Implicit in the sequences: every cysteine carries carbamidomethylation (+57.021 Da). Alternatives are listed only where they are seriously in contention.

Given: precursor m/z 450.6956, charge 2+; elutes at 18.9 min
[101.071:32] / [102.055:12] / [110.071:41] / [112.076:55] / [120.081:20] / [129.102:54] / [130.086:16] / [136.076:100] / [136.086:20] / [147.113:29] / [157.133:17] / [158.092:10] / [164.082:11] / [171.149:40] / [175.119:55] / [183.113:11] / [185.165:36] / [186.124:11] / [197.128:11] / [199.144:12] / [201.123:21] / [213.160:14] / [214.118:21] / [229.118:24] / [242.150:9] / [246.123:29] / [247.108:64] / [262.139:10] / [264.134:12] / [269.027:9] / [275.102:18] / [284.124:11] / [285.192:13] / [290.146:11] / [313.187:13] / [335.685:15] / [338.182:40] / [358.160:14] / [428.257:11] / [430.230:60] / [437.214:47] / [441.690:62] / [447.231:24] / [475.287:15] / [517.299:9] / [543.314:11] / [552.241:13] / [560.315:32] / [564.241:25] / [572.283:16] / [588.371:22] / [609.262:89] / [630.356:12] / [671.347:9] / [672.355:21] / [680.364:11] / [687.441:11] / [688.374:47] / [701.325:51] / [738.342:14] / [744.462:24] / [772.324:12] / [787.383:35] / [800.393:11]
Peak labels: y1 +R (175.119), y2 +D (290.146), y3 +F (437.214), y4 +D (552.241), y5 +G (609.262), y6 +Y (772.324), y1-NH3 (158.092), b2-NH3 (275.102), a1 (101.071), a2 (264.134), precursor-H2O++ (441.690), F immonium (120.081), Y immonium (136.076)
Putative peptide: QYGDFDR
Chance of being right: 99%
Modified residues: none | Calculated monoisotopic mass: 899.3773 Da | Error: -0.8 ppm | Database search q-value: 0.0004 | Neutral mass: 899.377 Da | Residues the ladder does not order: none

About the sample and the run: The digesting enzyme was trypsin. For these measurements the instrument was Orbitrap Exploris 480 and fragmentation was done by HCD.